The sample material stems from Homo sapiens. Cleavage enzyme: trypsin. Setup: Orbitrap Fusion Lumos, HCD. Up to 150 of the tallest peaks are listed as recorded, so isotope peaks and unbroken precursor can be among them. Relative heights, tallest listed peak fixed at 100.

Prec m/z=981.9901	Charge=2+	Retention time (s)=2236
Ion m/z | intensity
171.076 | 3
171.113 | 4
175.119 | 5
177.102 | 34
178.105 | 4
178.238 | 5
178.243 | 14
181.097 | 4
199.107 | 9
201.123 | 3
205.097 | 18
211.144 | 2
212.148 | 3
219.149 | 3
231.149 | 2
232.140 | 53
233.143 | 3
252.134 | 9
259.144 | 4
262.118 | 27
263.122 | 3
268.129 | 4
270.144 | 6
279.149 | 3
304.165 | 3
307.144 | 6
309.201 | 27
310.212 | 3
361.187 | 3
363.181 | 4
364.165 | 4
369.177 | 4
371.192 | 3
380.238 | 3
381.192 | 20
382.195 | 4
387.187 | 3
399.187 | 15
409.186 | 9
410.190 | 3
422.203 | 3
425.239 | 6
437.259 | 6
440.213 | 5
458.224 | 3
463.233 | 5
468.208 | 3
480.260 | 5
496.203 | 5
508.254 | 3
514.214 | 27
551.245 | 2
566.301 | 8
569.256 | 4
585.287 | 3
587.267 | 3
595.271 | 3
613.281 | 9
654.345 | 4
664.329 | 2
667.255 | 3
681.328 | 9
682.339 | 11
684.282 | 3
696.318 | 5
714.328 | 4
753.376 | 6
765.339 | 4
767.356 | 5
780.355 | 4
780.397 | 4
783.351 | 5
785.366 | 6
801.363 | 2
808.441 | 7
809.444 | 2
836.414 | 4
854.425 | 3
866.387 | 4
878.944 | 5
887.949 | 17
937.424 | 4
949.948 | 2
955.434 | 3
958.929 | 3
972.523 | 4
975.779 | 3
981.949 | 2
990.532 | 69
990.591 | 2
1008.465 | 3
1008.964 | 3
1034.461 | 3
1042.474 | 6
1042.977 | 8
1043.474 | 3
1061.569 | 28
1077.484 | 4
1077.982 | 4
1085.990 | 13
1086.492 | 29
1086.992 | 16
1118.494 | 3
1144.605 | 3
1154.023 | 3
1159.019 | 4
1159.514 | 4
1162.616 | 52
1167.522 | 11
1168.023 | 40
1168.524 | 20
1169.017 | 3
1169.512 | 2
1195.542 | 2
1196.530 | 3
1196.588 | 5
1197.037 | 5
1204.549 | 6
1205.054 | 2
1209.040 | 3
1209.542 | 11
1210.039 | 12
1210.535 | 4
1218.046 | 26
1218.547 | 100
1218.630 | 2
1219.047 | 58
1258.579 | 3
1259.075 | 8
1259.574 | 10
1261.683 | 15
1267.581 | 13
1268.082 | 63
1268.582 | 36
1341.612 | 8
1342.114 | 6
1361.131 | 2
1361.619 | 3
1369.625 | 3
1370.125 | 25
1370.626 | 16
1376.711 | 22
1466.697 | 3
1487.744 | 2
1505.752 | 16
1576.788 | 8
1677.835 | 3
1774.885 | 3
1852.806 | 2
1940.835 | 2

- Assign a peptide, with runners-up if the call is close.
  STPTAEDVTAPLVDEGAPGK[Label:13C(6)15N(2)] 99%

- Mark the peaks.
  171.076 b2-H2O
212.148 y2
252.134 int(PTA-H2O)
268.129 b3-H2O
270.144 int(PTA)
309.201 y3
310.212 int(PLV)
369.177 b4-H2O
371.192 int(TPTA)
380.238 y4
387.187 b4
399.187 int(PTAE)
425.239 int(PLVD)
437.259 y5
440.213 b5-H2O
458.224 b5
514.214 int(PTAED)
566.301 y6
569.256 b6-H2O
587.267 b6
613.281 int(PTAEDV)
681.328 y7
684.282 b7-H2O
753.376 y15 2+
780.397 y8
783.351 b8-H2O
801.363 b8
878.944 y18-H2O 2+
887.949 y18 2+
955.434 b10-H2O
972.523 y10-H2O
990.532 y10
1061.569 y11
1144.605 y12-H2O
1162.616 y12
1261.683 y13
1376.711 y14
1487.744 y15-H2O
1505.752 y15
1576.788 y16
1677.835 y17
1774.885 y18